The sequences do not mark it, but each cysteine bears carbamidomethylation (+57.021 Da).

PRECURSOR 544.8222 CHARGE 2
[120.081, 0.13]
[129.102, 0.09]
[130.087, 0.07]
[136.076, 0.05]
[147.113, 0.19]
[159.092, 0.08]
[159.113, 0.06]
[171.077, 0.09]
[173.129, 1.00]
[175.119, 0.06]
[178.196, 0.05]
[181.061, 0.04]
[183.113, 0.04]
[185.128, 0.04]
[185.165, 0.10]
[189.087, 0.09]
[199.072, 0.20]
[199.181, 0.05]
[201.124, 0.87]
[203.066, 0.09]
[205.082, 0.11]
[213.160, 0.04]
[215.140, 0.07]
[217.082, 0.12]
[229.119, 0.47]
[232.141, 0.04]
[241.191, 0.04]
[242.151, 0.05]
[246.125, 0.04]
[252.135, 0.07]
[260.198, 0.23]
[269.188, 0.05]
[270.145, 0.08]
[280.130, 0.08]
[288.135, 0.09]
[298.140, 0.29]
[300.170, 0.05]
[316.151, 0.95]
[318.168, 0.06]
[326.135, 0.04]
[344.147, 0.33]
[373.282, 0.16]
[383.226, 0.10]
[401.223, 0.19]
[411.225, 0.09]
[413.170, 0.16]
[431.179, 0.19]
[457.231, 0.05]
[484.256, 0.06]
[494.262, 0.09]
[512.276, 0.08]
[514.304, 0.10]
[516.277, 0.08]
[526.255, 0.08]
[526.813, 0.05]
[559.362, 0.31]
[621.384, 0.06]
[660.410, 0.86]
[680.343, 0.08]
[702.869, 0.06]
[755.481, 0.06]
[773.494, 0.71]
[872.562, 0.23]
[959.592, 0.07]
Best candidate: ESVLTWLLK
Reliability: 99%
Calculated mass: 1087.6277 Da
Error: +1.9 ppm
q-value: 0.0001
Taxon: Homo sapiens
Fragment annotation: 147.11 [y1], 260.20 [y2], 373.28 [y3], 559.36 [y4], 660.41 [y5], 773.49 [y6], 872.56 [y7], 959.59 [y8], 217.08 [b2], 316.15 [b3], 129.10 [y1-H2O], 130.09 [y1-NH3], 755.48 [y6-H2O], 199.07 [b2-H2O], 298.14 [b3-H2O], 411.23 [b4-H2O], 512.28 [b5-H2O], 189.09 [a2], 185.17 [internal-VL-CO], 213.16 [internal-VL], 215.14 [internal-LT], 288.14 [internal-TW], 300.17 [internal-WL], 401.22 [internal-LTW], 514.30 [internal-LTWL], 159.09 [imm. W]

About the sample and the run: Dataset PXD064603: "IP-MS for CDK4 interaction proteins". This one is from Homo sapiens. Peptides were produced with trypsin as the protease. Instrument: Orbitrap Fusion Lumos; fragmentation: HCD.